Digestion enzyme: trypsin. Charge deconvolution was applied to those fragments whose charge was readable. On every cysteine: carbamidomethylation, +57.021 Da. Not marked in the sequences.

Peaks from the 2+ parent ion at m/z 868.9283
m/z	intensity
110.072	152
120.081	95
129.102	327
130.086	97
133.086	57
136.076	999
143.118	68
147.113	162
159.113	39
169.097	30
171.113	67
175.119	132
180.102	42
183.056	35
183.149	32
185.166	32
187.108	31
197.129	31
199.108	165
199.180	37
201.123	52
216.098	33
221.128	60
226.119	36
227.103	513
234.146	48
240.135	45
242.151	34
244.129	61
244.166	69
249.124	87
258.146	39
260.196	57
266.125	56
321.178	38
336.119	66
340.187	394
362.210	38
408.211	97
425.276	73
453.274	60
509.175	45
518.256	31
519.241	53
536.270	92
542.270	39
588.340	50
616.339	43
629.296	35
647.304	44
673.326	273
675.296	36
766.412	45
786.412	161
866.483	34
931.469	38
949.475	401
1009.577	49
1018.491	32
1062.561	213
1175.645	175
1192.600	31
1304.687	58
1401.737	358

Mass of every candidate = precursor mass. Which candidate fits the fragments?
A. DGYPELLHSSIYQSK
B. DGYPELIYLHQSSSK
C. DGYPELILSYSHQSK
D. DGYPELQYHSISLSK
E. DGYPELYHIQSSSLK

B (DGYPELIYLHQSSSK). Tally of matched b and y ions: 10 for A, 14 for B, 10 for C, 8 for D and 8 for E.

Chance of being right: 0.99
Ions assigned: y1 at 147.11, y2 at 234.15, y3 at 321.18, y4 at 408.21, y5 at 536.27, y6 at 673.33, y7 at 786.41, y8 at 949.48, y9 at 1062.56, y10 at 1175.65, y11 at 1304.69, y12 at 1401.74, b3 at 336.12, b6 at 675.30, y1-H2O at 129.10, y1-NH3 at 130.09, y5-H2O at 518.26, y5-NH3 at 519.24, y8-H2O at 931.47, a6 at 647.30, internal PE-CO at 199.11, internal QS at 216.10, internal PE at 227.10, internal HQ at 266.13, internal PEL at 340.19, internal PELI at 453.27, internal YLHQ at 542.27, internal PELIY at 616.34, imm H at 110.07, imm Y at 136.08